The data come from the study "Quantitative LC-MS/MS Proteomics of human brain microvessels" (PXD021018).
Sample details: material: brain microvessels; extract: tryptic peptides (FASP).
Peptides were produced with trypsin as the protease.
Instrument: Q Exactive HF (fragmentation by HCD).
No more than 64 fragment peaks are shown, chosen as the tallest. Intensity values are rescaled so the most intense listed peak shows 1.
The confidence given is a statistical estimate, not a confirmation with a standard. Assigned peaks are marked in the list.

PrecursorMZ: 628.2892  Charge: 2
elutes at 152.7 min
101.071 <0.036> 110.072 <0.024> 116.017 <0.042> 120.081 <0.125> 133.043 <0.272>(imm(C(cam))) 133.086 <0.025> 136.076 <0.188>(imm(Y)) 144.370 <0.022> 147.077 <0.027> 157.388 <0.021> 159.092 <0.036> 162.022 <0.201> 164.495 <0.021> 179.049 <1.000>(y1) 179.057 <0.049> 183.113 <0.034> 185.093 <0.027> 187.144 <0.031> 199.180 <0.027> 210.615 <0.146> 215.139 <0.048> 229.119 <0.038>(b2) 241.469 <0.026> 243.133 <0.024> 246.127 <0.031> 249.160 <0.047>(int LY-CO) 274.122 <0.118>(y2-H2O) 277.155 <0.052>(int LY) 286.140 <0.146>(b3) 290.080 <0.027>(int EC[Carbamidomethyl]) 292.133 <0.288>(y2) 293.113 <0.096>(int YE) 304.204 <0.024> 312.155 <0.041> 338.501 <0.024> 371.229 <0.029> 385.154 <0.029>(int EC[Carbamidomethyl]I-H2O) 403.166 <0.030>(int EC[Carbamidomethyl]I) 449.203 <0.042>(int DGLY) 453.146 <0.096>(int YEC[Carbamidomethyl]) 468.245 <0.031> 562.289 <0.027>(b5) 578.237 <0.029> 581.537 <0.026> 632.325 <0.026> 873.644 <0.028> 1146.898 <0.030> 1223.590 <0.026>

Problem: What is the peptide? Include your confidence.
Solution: LDGLYEC[Carbamidomethyl]ILC[Carbamidomethyl] (98%)

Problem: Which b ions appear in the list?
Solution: b2, b3 and b5.

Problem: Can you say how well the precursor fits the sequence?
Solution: Computed m/z 628.2885, giving +1.1 ppm error.

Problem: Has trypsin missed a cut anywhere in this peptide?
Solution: None present.